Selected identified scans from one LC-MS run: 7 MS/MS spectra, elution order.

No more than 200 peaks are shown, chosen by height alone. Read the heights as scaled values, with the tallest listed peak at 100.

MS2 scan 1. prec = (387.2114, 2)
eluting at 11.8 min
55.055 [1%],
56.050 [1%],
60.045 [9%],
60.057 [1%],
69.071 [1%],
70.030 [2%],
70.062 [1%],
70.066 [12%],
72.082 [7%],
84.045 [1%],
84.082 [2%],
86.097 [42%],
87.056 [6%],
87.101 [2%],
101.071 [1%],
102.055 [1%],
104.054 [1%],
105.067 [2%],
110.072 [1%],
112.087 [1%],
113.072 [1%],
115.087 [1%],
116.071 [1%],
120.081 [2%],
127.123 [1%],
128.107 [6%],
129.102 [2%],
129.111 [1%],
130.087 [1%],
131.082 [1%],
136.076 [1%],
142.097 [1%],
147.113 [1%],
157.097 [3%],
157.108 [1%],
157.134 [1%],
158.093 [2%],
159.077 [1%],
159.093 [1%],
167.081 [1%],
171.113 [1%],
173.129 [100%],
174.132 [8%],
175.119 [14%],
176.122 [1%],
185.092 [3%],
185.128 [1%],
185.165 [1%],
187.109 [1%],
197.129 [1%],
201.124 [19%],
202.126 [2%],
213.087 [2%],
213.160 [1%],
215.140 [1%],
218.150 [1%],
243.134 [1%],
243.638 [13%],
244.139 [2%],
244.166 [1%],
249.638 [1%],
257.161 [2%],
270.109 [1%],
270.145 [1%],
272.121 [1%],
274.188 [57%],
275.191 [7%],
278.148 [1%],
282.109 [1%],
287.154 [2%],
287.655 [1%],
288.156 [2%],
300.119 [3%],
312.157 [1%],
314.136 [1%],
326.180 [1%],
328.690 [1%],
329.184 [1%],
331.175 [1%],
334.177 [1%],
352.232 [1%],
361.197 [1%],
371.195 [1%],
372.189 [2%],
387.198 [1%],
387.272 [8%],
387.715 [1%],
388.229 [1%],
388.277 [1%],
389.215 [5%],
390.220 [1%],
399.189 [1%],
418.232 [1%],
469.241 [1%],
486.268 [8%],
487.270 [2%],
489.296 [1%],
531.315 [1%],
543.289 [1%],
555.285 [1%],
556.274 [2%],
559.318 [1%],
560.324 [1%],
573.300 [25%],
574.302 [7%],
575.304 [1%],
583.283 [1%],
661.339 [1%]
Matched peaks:
60.045  a1
70.066  imm(P)
72.082  imm(V)
86.097  imm(L/I)
87.101  imm(L/I) isotope
112.087  imm(R-NH3)
157.097  internal SP-CO
157.108  y1-H2O
158.093  y1-NH3
167.081  internal SP-H2O
173.129  a2
174.132  a2 isotope
175.119  y1
176.122  y1 isotope
185.092  internal SP
201.124  b2
202.126  b2 isotope
213.087  internal PD
243.638  y4++
244.139  y4++ isotope
257.161  y2-NH3
270.145  b3-H2O
274.188  y2
275.191  y2 isotope
278.148  y5-H2O++
282.109  internal SPD-H2O
287.154  y5++
287.655  y5++ isotope
288.156  b3
300.119  internal SPD
312.157  internal PDV
372.189  y3-NH3
389.215  y3
390.220  y3 isotope
399.189  internal SPDV
469.241  y4-NH3
486.268  y4
487.270  y4 isotope
555.285  y5-H2O
556.274  y5-NH3
573.300  y5
574.302  y5 isotope
575.304  y5 2nd isotope
Call: SISPDVR
Conf.: 99%

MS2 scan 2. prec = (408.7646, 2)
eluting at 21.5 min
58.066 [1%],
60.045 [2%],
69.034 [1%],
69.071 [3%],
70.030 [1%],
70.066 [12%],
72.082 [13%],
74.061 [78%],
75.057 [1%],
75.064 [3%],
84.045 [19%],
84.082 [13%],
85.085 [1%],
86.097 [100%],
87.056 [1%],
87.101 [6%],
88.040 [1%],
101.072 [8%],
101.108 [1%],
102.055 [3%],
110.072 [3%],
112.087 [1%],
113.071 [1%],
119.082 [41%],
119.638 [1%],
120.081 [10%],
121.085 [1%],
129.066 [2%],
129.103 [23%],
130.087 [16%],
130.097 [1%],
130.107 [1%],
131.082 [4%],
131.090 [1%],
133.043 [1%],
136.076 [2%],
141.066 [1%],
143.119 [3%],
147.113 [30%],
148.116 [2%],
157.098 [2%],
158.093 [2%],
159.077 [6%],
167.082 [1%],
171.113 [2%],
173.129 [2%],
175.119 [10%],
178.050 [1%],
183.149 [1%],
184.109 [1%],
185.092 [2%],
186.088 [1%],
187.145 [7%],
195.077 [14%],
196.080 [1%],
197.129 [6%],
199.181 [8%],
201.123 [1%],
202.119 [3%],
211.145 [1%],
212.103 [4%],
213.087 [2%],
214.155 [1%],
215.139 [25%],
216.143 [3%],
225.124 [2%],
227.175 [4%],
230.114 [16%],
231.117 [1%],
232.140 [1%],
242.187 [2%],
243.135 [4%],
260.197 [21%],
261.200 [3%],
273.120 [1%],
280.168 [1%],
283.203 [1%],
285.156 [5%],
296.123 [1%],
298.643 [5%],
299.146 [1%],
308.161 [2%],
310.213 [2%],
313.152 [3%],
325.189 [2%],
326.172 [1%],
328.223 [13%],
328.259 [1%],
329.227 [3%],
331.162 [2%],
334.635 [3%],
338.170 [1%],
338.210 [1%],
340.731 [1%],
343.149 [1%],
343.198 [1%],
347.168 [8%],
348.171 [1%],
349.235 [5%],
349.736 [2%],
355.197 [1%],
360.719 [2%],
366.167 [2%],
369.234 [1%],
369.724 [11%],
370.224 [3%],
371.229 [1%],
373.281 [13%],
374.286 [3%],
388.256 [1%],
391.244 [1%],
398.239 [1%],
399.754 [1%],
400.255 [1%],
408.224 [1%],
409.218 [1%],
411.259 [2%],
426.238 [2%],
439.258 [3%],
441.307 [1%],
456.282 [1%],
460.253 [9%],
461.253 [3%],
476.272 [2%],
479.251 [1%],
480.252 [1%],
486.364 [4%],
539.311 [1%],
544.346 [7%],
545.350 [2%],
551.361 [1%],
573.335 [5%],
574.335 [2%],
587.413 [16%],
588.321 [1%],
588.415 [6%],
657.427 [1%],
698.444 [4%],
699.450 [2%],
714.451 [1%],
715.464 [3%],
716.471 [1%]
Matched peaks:
74.061  a1
75.064  a1 isotope
84.045  imm(Q-NH3)
84.082  imm(K-NH3)
85.085  imm(K-NH3) isotope
86.097  imm(L/I)
87.101  imm(L/I) isotope
101.072  imm(Q)
101.108  imm(K)
129.103  y1-H2O
130.087  y1-NH3
130.107  y1-H2O isotope
147.113  y1
148.116  y1 isotope
187.145  internal TI-CO
197.129  internal TI-H2O
199.181  internal IL-CO
202.119  a2
212.103  b2-H2O
213.087  b2-NH3
215.139  internal TI
216.143  internal TI isotope
227.175  internal IL
230.114  b2
231.117  b2 isotope
242.187  y2-H2O
260.197  y2
261.200  y2 isotope
310.213  internal TIL-H2O
313.152  b3-H2O
325.189  internal QTI-H2O
328.223  internal TIL
329.227  internal TIL isotope
331.162  b3
343.198  internal QTI
349.235  y6-H2O++
349.736  y6-H2O++ isotope
373.281  y3
374.286  y3 isotope
399.754  precursor-H2O++
400.255  precursor-H2O++ isotope
426.238  b4-H2O
441.307  internal TILL
456.282  internal QTIL
486.364  y4
587.413  y5
588.415  y5 isotope
698.444  y6-NH3
699.450  y6-NH3 isotope
Call: TQTILLK
Conf.: 99%

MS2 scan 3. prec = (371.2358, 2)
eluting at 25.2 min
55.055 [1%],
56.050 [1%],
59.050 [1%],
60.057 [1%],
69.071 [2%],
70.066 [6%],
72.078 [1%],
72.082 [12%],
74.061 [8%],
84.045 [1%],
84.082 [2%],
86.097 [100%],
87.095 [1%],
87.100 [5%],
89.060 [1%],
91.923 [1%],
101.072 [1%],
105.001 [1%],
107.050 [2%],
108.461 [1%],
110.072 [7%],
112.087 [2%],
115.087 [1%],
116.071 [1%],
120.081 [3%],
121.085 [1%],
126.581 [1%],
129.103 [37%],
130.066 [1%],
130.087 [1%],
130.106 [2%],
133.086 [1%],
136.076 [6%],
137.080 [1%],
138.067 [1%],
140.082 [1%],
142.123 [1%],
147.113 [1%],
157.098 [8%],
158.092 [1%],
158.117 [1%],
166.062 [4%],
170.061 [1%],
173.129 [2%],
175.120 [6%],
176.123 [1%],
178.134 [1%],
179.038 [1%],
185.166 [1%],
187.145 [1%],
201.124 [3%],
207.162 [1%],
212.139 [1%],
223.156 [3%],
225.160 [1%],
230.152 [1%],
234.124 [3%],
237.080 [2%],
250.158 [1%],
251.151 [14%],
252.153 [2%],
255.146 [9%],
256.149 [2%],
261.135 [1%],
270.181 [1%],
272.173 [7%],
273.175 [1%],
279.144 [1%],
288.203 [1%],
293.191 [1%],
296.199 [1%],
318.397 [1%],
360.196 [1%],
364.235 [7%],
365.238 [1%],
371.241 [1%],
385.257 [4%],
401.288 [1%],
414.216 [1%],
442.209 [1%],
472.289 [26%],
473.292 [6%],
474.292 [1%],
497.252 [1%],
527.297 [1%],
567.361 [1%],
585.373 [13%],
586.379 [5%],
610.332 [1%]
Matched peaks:
70.066  imm(P)
72.082  imm(V)
86.097  imm(L/I)
87.100  imm(L/I) isotope
112.087  imm(R-NH3)
129.103  a2
130.106  a2 isotope
157.098  b2
158.092  y1-NH3
173.129  internal IS-CO
175.120  y1
176.123  y1 isotope
201.124  internal IS
255.146  y2-NH3
256.149  y2-NH3 isotope
270.181  b3
272.173  y2
273.175  y2 isotope
293.191  y5++
472.289  y4
473.292  y4 isotope
474.292  y4 2nd isotope
585.373  y5
586.379  y5 isotope
Call: GVIISPR
Conf.: 90%

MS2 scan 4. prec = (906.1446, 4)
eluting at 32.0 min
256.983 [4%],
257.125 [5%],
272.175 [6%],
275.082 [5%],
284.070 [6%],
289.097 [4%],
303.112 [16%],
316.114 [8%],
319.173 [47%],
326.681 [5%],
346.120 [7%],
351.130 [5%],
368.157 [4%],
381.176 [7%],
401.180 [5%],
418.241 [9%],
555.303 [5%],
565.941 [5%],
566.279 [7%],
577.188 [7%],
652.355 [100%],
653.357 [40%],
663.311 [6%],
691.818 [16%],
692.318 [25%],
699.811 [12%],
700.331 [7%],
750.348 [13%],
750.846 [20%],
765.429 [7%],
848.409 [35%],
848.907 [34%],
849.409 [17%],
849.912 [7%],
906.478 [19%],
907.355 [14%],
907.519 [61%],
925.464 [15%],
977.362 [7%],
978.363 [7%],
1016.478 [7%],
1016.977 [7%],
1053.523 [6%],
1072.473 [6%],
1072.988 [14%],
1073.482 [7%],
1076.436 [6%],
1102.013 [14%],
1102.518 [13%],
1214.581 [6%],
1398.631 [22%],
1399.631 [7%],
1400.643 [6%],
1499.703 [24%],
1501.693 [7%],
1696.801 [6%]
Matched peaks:
257.125  internal QQ
275.082  internal C(cam)N
289.097  internal QC(cam)
303.112  b3
319.173  y3
326.681  y6++
346.120  internal AC(cam)N
418.241  y4
555.303  y5
565.941  y15+++
566.279  y15+++ isotope
577.188  b5
652.355  y6
653.357  y6 isotope
699.811  y12++
750.348  y13++
750.846  y13++ isotope
765.429  y7
848.409  y15++
848.907  y15++ isotope
849.409  y15++ 2nd isotope
849.912  y15++ 3rd isotope
925.464  y8
977.362  b9-H2O
978.363  b9-H2O isotope
1053.523  y9
1072.473  y19++
1076.436  b10-H2O
1398.631  y12
1399.631  y12 isotope
1400.643  y12 2nd isotope
1499.703  y13
Call: AC(cam)AC(cam)NPYGTVQQQSSC(cam)NPVTGQC(cam)QC(cam)LPHVSGR
Conf.: 90%

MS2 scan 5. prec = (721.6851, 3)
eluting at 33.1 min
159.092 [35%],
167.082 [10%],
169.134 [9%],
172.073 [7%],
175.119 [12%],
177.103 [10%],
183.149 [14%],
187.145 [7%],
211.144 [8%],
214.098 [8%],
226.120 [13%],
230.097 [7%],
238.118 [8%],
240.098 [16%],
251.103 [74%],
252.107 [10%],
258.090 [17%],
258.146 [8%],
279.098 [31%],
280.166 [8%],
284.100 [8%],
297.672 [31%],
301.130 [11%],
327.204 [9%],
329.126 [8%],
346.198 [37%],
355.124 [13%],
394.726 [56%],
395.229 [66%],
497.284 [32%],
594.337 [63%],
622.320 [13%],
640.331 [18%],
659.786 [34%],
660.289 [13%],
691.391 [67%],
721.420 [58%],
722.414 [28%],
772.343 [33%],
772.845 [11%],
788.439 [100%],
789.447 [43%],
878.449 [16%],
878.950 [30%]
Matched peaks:
175.119  y1
226.120  internal PQ
230.097  internal PC(cam)-CO
251.103  a2
252.107  a2 isotope
258.090  internal PC(cam)
279.098  b2
297.672  y5++
329.126  internal APC(cam)
346.198  y6++
394.726  y7++
395.229  internal PPSL
497.284  y4
594.337  y5
691.391  y6
788.439  y7
789.447  y7 isotope
878.449  y17++
878.950  y17++ isotope
Call: DYEPPSLSSAPC(cam)APPPPPQR
Conf.: 90%

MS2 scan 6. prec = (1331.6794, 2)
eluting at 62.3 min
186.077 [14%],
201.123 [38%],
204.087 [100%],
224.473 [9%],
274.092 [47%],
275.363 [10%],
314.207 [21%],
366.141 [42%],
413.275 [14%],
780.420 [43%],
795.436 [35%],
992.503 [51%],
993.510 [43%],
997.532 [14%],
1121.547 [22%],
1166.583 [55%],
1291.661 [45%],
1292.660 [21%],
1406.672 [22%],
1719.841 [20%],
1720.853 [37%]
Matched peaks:
201.123  b2
314.207  b3
413.275  b4
780.420  y6
992.503  y8
993.510  y8 isotope
1121.547  y9
1291.661  y11
1292.660  y11 isotope
1406.672  y12
1719.841  y15
1720.853  y15 isotope
Call: SLLVSGDATVAEIDGLEPDTEYIVR
Conf.: 90%

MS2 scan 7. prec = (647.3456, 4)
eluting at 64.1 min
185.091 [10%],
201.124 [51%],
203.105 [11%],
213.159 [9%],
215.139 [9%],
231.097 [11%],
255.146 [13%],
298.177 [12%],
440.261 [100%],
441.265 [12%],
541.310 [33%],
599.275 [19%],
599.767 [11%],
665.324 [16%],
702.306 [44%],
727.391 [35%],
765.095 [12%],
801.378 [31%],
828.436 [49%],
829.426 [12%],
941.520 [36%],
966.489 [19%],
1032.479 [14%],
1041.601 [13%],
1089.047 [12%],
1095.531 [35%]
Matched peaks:
185.091  internal TT-H2O
201.124  b2
203.105  internal TT
213.159  internal IV
215.139  internal TI
231.097  internal TE
255.146  y2-NH3
298.177  b3
440.261  y4
441.265  y4 isotope
541.310  y5
702.306  internal PPYNTE
727.391  y6
828.436  y7
941.520  y8
Call: SIPPYNTEVTETTIVITWTPAPR
Conf.: 90%

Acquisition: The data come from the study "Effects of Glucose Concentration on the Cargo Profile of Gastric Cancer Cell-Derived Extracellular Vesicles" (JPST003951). Sample from Mus musculus. The sample: strain: GAN-KP gastric cancer cells; material: extracellular vesicles from conditioned medium. Digestion was done with trypsin. Acquisition was done on Q Exactive.